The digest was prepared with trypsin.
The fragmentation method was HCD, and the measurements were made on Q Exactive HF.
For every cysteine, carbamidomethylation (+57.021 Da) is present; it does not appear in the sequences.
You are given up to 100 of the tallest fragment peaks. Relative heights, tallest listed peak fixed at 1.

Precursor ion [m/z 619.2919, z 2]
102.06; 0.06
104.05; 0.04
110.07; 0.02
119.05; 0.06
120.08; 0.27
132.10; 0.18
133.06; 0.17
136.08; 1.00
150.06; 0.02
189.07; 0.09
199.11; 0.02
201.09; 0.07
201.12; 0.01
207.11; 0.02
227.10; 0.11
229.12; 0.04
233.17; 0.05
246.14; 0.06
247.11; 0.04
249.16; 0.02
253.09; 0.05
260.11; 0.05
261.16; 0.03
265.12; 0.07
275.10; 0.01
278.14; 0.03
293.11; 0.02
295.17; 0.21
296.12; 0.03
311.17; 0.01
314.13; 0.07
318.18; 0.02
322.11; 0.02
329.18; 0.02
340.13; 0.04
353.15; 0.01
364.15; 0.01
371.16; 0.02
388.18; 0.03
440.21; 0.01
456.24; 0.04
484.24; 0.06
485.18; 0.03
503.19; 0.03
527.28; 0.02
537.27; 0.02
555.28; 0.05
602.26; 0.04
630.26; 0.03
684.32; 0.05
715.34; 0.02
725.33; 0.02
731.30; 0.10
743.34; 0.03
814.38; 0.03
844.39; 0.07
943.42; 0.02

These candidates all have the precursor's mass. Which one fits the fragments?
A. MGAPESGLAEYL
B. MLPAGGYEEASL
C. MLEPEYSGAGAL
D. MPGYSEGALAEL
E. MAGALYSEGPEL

Answer: A

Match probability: 0.99
Annotated peaks:
| m/z | ion |
|---|---|
| 102.06 | Imm-E |
| 104.05 | Imm-M |
| 132.10 | y1 |
| 136.08 | Imm-Y |
| 189.07 | b2 |
| 199.11 | internal PE-CO |
| 201.09 | internal AE |
| 227.10 | internal PE |
| 260.11 | b3 |
| 265.12 | internal EY-CO |
| 275.10 | internal EY-H2O |
| 293.11 | internal EY |
| 295.17 | y2 |
| 296.12 | internal PES-H2O |
| 314.13 | internal PES |
| 329.18 | internal SGLA |
| 364.15 | internal AEY |
| 371.16 | internal PESG |
| 484.24 | internal PESGL |
| 555.28 | internal PESGLA |
| 602.26 | a7 |
| 630.26 | b7 |
| 715.34 | a8 |
| 725.33 | b8-H2O |
| 743.34 | b8 |
| 814.38 | b9 |
| 943.42 | b10 |